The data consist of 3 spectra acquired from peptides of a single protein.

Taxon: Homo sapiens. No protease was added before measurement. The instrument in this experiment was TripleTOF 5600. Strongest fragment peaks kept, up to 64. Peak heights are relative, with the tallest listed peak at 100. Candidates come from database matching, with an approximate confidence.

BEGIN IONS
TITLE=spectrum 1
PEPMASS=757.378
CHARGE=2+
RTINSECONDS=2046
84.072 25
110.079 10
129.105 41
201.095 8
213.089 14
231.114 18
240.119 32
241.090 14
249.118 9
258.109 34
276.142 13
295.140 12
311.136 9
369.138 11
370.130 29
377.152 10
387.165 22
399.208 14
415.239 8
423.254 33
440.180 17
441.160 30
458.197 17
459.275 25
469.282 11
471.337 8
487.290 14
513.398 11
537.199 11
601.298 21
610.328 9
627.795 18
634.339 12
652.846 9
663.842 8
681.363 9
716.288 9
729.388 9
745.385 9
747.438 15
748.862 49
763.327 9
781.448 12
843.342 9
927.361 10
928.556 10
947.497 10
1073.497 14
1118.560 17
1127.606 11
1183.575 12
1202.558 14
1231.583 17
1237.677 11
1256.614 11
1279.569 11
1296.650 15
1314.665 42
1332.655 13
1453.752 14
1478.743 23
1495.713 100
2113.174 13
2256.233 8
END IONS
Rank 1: QEEAQFETKKLY
Probability correct: 0.99
Other possibilities: none
Ion assignments: 423.254: y3 +KLY; 781.448: y6 +ETK; 1127.606: y9 +AQF; 258.109: b2 +QE; 458.197: b4 +EA; 1332.655: b11; 369.138: b3-H2O; 370.130: b3-NH3; 440.180: b4-H2O; 441.160: b4-NH3; 716.288: b6-NH3; 1073.497: b9-H2O; 1202.558: b10-NH3; 601.298: b10-H2O^2+; 1314.665: b11-H2O; 748.862: precursor-NH3^2+; 487.290: int. ETKK

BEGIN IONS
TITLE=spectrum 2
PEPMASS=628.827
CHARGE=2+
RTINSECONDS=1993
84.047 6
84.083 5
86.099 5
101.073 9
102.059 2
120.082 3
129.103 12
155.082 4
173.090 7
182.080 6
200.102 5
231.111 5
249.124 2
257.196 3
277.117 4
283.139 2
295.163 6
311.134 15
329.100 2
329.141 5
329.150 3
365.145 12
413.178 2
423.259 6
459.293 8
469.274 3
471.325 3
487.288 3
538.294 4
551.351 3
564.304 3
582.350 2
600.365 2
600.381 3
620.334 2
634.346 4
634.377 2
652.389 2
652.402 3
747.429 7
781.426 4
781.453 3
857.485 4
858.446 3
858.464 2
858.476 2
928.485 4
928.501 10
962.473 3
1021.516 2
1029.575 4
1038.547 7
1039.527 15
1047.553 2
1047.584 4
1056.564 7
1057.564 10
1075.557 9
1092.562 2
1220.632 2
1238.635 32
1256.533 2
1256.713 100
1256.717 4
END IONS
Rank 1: EAQFETKKLY
Probability correct: 0.99
Other possibilities: none
Ion assignments: 182.080: y1 +Y; 295.163: y2 +L; 423.259: y3 +K; 551.351: y4 +K; 652.402: y5 +T; 781.453: y6 +E; 928.501: y7 +F; 1056.564: y8 +Q; 564.304: y9^2+ +A; 329.150: b3 +EAQ; 962.473: b8; 1075.557: b9 +L; 538.294: b9^2+; 634.377: y5-H2O; 1038.547: y8-H2O; 1039.527: y8-NH3; 311.134: b3-H2O; 1057.564: b9-H2O; 173.090: a2; 471.325: int. TKKL; 487.288: int. ETKK; 86.099: imm(L/I); 120.082: imm(F)

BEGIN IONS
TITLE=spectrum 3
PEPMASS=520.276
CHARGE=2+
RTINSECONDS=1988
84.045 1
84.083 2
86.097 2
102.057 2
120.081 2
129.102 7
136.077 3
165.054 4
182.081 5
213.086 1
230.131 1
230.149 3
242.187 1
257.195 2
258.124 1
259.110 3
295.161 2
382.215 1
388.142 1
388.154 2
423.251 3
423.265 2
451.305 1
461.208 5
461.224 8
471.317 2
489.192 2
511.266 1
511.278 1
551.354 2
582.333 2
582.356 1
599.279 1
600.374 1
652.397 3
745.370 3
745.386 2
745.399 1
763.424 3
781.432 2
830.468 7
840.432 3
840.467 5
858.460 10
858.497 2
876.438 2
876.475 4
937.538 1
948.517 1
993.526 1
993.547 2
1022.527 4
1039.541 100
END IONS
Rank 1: [-17.0265]-QFETKKLY
Probability correct: 0.99
Other possibilities: none
Ion assignments: 182.081: y1 +Y; 295.161: y2 +L; 423.265: y3 +K; 551.354: y4 +K; 652.397: y5 +T; 781.432: y6 +E; 259.110: b2 +[-17.0265]-QF; 388.154: b3 +E; 489.192: b4 +T; 745.386: b6 +KK; 858.460: b7 +L; 763.424: y6-H2O; 382.215: y6-H2O^2+; 599.279: b5-H2O; 840.467: b7-H2O; 84.045: a1; 511.266: precursor-H2O^2+; 1039.541: precursor; 86.097: imm(L/I); 120.081: imm(F); 136.077: imm(Y)

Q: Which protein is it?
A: Selenoprotein F (SELENOF, O60613).

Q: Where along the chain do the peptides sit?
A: QEEAQFETKKLY (75-86), EAQFETKKLY (77-86), QFETKKLY (79-86).

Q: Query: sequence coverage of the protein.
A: 7% (12 of 165 residues).